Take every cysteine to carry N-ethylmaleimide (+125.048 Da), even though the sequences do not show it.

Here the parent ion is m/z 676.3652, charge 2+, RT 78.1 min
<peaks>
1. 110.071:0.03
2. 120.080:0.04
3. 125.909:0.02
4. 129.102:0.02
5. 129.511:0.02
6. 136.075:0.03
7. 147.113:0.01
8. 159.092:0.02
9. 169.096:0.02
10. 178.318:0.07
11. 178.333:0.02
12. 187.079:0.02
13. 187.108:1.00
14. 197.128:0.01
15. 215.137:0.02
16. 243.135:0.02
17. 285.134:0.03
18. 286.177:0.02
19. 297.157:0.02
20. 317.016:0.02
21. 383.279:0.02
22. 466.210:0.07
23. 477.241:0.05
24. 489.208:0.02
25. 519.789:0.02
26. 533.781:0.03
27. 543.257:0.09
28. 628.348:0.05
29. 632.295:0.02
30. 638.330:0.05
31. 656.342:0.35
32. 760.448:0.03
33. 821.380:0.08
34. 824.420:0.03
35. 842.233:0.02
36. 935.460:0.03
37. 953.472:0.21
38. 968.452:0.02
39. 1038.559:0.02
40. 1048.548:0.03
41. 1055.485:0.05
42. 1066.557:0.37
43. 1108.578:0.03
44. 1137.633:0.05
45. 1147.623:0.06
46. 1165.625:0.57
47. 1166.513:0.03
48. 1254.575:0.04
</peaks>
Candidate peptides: {"EYLHLPAEIVPA": "very high"}
Modifications: none; Molecular formula: C64H98N14O18; Precursor mass error: -1.9 ppm; Explained intensity: 81%; Bonds covered: 6 of 11; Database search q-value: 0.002; Peptide ends: one end was not made by the enzyme
Peak annotations: immonium H (110.07), immonium Y (136.08), y2-H2O (169.10), y2 (187.11), internal-VP (197.13), internal-EI-CO (215.14), internal-EI (243.14), y3 (286.18), b8^2+ (477.24), b9^2+ (533.78), b4 (543.26), a5 (628.35), b5-H2O (638.33), b5 (656.34), b7 (824.42), b8-H2O (935.46), b8 (953.47), a9 (1038.56), b9-H2O (1048.55), b9 (1066.56), a10 (1137.63), b10-H2O (1147.62), b10 (1165.63)

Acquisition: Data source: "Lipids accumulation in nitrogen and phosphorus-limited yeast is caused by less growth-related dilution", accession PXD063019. The study's record names Yarrowia lipolytica and Rhodotorula toruloides. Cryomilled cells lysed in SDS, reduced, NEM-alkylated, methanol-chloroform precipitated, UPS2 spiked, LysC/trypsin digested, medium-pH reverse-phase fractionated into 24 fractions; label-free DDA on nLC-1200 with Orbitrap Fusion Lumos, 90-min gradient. Experimental condition: strain: IFO0880; material: cells; method: label-free data-dependent acquisition, Orbitrap Fusion Lumos. enzyme=trypsin. Ion dissociation was performed by HCD.